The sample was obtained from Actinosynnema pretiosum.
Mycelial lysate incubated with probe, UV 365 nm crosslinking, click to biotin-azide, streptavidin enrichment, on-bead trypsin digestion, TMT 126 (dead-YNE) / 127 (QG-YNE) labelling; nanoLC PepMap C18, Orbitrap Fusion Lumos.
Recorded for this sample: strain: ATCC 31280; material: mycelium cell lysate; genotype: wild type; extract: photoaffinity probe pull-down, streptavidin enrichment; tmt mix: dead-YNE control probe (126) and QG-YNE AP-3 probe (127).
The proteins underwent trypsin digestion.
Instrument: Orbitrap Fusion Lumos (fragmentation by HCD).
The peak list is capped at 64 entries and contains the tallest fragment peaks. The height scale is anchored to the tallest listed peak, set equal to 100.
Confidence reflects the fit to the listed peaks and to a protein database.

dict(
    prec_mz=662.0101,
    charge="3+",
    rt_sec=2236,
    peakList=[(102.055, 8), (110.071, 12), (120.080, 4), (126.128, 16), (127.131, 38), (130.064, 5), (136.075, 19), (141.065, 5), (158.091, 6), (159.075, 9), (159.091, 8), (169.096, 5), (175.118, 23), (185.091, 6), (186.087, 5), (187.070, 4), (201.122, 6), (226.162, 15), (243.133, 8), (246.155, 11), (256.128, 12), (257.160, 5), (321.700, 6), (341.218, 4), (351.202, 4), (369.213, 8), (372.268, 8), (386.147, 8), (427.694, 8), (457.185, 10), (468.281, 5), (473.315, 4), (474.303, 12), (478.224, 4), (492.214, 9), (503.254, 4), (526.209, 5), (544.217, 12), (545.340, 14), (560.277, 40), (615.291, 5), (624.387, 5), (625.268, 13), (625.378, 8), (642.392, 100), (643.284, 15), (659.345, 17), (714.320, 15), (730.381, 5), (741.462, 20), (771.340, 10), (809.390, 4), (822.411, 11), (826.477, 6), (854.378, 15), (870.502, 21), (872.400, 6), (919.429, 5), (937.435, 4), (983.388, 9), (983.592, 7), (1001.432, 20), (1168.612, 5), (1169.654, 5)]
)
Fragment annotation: y_6 642.392 | y_1 175.118 | y_8 870.502 | b_10 1001.432 | y_7 741.462 | b_7 714.320 | b_9-H2O 854.378 | b_6 643.284 | y_5 545.340 | b_6-H2O 625.268 | internal-PAS 256.128 | imm(H) 110.071 | b_5 544.217 | y_4 474.303 | b_4 457.185 | b_8 771.340 | internal-AS 159.075 | b_10-H2O²⁺ 492.214 | imm(E) 102.055 | b_9-H2O²⁺ 427.694 | internal-PASL 369.213 | b_3 386.147 | internal-EL 243.133 | y_9 983.592 | b_9 872.400 | y_6²⁺ 321.700 | internal-SL 201.122 | y_1-NH3 158.091 | b_2-CH4SO 185.091 | b_5-H2O 526.209 | y_2-NH3 257.160 | internal-AS-H2O 141.065 | internal-PASLV 468.281 | internal-PA 169.096 | a_6 615.291 | y_6-H2O 624.387 | b_10-CH4SO 937.435
Call: M[+15.9949]THASVAGTELEVPASLVR
Confidence: probable
Mods: oxidation on M1
Elemental formula: C84H142N24O29S
Monoisotopic mass: 1983.0095 Da
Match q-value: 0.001
Source protein: Cystathionine gamma-synthase (KCV87_17065, A0AA45LC47)
Location: 345-363
Taxon: Actinosynnema pretiosum
Precursor neutral mass: 1983.008 Da
Residues whose order the peaks leave open: M1-H3, S16-V18